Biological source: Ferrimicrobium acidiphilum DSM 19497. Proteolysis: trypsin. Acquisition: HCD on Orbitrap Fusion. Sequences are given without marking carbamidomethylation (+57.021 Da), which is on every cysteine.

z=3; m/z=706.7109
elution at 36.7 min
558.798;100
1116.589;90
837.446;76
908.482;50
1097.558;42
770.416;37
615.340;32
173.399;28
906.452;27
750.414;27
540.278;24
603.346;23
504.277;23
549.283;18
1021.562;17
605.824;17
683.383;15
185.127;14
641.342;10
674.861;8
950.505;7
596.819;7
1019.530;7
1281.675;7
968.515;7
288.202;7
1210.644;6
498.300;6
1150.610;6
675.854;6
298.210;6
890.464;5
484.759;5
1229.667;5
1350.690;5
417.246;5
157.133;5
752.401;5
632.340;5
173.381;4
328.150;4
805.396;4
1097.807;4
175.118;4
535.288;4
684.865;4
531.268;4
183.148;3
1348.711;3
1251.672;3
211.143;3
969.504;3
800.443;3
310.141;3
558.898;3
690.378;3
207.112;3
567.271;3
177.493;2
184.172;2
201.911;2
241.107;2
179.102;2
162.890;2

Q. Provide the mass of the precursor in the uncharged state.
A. 2117.111 Da, the result of (m/z minus 1.00728) times 3.

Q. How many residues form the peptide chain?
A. 19 amino acid residues.

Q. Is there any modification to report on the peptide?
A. Nope.

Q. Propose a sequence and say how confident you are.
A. RVLEGQSPTELASFVSEIR (prob. 0.99)

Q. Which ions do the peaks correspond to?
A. 175.118 -> y(1), 288.202 -> y(2), 310.141 -> internal PTE-H2O, 328.150 -> internal PTE, 417.246 -> y(3), 484.759 -> b(9)++, 498.300 -> b(4), 504.277 -> y(4), 540.278 -> b(10)-H2O++, 549.283 -> b(10)++, 596.819 -> b(11)-H2O++, 603.346 -> y(5), 605.824 -> b(11)++, 632.340 -> b(12)-H2O++, 641.342 -> b(12)++, 674.861 -> y(12)++, 675.854 -> b(13)-H2O++, 683.383 -> b(6), 684.865 -> b(13)++, 750.414 -> y(6), 752.401 -> b(7)-H2O, 770.416 -> b(7), 837.446 -> y(7), 908.482 -> y(8), 950.505 -> b(9)-H2O, 968.515 -> b(9), 1021.562 -> y(9), 1097.558 -> b(10), 1150.610 -> y(10), 1210.644 -> b(11), 1281.675 -> b(12), 1348.711 -> y(12), 1350.690 -> b(13)-H2O
Looks chimeric with: ALLPITDSVLSER/2 at m/z 707.40, with 185.127 -> b(2), 298.210 -> b(3), 690.378 -> y(6), 906.452 -> y(8), 1019.530 -> y(9), 1116.589 -> y(10), 1229.667 -> y(11)